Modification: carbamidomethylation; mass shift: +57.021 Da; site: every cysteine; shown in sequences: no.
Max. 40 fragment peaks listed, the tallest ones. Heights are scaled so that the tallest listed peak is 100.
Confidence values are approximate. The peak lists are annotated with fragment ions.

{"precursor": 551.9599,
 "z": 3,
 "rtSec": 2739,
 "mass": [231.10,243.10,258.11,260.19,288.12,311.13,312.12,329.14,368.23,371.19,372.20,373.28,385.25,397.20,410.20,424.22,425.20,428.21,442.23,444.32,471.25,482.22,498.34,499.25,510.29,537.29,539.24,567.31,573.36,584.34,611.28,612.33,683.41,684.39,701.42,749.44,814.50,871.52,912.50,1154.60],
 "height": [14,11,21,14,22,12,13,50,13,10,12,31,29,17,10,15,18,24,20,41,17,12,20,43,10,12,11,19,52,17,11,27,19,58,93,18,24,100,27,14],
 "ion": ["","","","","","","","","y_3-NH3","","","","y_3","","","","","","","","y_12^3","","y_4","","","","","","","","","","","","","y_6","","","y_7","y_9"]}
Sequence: LEASVNQYNHIPLR
P(correct): 90%
Elemental formula: C73H116N22O22
Calculated mass: 1652.8635 Da
Bonds covered: 6 of 13
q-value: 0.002
Measured neutral mass: 1652.858 Da
Order not fixed by the main ion series: L1-E2, A3-V5, N6-Q7, N9-H10, P12-R14
Probably co-isolated: TEGIQEALLK [z=2] - b_2 (231.10); y_2 (260.19); b_3 (288.12); y_3 (373.28); y_4 (444.32); y_5 (573.36); y_6 (701.42); y_7 (814.50); y_8 (871.52)

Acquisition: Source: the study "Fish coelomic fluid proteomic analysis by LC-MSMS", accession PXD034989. Peptides were produced with trypsin as the protease. The mass spectrometer used for acquisition was timsTOF Pro.